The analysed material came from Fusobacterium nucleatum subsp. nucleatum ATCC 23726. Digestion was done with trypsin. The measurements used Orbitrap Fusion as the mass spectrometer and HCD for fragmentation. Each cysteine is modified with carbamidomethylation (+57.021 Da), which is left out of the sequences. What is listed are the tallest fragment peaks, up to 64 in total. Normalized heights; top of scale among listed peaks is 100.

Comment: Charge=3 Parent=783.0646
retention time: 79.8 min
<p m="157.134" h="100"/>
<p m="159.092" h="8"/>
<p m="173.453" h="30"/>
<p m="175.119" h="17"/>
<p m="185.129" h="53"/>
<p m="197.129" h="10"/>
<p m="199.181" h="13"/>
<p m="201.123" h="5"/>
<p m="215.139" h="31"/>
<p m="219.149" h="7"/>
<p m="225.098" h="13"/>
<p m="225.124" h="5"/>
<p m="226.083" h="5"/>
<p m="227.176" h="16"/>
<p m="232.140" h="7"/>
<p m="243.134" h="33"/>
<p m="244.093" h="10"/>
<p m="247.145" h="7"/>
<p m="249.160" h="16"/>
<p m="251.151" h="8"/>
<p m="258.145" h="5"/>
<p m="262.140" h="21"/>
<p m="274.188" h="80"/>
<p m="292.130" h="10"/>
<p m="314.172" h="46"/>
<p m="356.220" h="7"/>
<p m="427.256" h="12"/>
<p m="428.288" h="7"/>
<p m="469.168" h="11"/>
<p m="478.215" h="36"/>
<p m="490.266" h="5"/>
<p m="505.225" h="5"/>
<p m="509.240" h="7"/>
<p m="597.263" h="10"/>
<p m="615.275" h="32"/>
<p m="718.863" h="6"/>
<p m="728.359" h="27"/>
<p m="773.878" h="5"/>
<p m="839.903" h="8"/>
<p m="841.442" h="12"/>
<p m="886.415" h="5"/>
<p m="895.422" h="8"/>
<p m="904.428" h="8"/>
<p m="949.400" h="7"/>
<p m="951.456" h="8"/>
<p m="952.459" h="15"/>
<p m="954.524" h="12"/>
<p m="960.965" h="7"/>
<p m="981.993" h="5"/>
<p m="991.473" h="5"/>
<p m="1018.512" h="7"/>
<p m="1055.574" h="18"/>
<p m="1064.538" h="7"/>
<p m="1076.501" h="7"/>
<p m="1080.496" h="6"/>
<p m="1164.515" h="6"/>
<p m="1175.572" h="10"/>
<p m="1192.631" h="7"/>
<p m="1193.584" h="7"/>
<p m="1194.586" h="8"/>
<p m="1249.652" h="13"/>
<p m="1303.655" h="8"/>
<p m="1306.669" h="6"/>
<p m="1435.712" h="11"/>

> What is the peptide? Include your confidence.
AIELLENEGEGHTLIIHSEDK
Confidence in the match: almost certain

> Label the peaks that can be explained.
157.13 is a2, 185.13 is b2, 314.17 is b3, 478.22 is y4, 243.13 is int IE, 615.28 is y5, 215.14 is int TL, 728.36 is y6, 262.14 is y2, 1055.57 is y9, 227.18 is int LL, 952.46 is b9-17, 225.10 is int HS, 199.18 is int LL-28, 1249.65 is y11, 954.52 is y8, 427.26 is b4, 841.44 is y7, 469.17 is int HSED, 1435.71 is y13, 597.26 is y5-18, 244.09 is int EN, 197.13 is int TL-18, 895.42 is y16-18(2+), 839.90 is y15(2+), 251.15 is int IH, 904.43 is y16(2+), 960.97 is y17(2+), 356.22 is int IEL, 1192.63 is y10, 226.08 is int EN-18, 225.12 is int IE-18, 773.88 is y14-18(2+)